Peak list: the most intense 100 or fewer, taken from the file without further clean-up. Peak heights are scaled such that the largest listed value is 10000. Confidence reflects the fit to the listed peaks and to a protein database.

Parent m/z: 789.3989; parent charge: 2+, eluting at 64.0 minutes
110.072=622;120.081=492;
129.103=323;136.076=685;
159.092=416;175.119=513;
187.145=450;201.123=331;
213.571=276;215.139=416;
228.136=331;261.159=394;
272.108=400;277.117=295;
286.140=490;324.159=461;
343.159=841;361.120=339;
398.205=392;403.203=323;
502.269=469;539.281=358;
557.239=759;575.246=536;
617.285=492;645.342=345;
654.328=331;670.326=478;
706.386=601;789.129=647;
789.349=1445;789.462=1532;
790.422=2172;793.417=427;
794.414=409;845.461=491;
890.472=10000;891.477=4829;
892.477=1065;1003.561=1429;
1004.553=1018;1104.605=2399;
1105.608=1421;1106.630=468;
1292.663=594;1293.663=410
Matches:
  DGLGMTLPSPSFTVR	0.90
Modifications: none
Formula: C69H112N18O22S
Mass error: -5.5 ppm
Matched intensity: 67%
Taxon: Homo sapiens
What each peak is: y1 175.119 | y6 706.386 | y7 793.417 | y8 890.472 | y9 1003.561 | y10 1104.605 | y12 1292.663 | b3 286.140 | b4 343.159 | b6 575.246 | b6-H2O 557.239 | b7-H2O 670.326 | internal TL-CO 187.145 | internal TV 201.123 | internal TL 215.139 | internal LGMT 403.203 | Imm-F 120.081 | y7 isotope 794.414 | y8 isotope 891.477 | y8 2nd isotope 892.477 | y10 isotope 1105.608 | y12 isotope 1293.663

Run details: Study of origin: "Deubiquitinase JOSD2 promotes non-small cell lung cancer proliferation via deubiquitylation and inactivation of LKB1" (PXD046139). Sample: Homo sapiens. The sample: material: cell lysate affinity pull-down. Proteins were cut into peptides with trypsin. Which instrument and fragmentation? Q Exactive Plus and HCD.